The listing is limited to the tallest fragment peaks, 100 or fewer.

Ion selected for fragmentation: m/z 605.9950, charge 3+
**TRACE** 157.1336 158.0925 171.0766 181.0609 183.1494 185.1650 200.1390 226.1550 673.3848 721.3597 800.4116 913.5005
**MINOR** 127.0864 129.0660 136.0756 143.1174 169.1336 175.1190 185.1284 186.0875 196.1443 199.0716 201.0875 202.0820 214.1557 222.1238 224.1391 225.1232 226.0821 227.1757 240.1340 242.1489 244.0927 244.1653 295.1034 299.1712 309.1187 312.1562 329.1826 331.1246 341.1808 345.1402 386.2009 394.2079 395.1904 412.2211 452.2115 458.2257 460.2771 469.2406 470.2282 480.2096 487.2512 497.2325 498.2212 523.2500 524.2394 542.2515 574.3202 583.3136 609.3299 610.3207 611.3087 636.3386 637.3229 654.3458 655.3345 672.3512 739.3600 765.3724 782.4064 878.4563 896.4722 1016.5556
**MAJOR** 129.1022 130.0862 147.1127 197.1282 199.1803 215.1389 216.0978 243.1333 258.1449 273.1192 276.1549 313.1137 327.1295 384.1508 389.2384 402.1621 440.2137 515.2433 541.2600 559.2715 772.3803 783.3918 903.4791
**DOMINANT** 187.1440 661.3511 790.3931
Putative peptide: TLENTLQILESNAIEK, probability 0.99
Elemental formula: C78H134N20O29 | Error: +0.3 ppm | Bonds covered: 13 of 15 | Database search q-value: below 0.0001 | Source protein: SIS domain protein (BG04_3044, A0A0B6A5L2) | Location: 107-122 | Organism: Priestia megaterium | Stretches of unproven order: T1-L2, E3-N4
Fragment annotation: 129.1022: y1-H2O, 130.0862: y1-NH3, 147.1127: y1, 157.1336: internal-AI-CO, 158.0925: internal-NA-CO, 185.1284: internal-AI, 186.0875: internal-NA, 187.1440: a2, 197.1282: b2-H2O, 199.1803: internal-IL-CO, 202.0820: internal-SN, 214.1557: internal-LQ-CO, 215.1389: b2, 216.0978: internal-NT, 225.1232: internal-LE-H2O, 226.0821: internal-EN-H2O, 227.1757: internal-IL, 242.1489: internal-LQ, 243.1333: internal-LE, 244.0927: internal-EN, 258.1449: y2-H2O, 273.1192: internal-SNA, 276.1549: y2, 299.1712: internal-NAI, 313.1137: internal-ESN-H2O, 327.1295: internal-ENT-H2O, 329.1826: internal-NTL, 331.1246: internal-ESN, 345.1402: internal-ENT, 386.2009: internal-SNAI, 389.2384: y3, 402.1621: internal-ESNA, 440.2137: b4-H2O, 458.2257: b4, 460.2771: y4, 541.2600: b5-H2O, 542.2515: b5-NH3, 559.2715: b5, 574.3202: y5, 654.3458: b6-H2O, 655.3345: b6-NH3, 661.3511: y6, 672.3512: b6, 772.3803: y7-H2O, 782.4064: b7-H2O, 783.3918: b7-NH3, 790.3931: y7, 800.4116: b7, 896.4722: b8-NH3, 903.4791: y8, 913.5005: b8, 1016.5556: y9

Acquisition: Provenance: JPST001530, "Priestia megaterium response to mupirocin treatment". The sample under study is from Priestia megaterium NBRC 15308 = ATCC 14581. Conditions of this sample: strain: NBRC 15308 (ATCC 14581). The proteins had been digested by trypsin. Instrument: Q Exactive.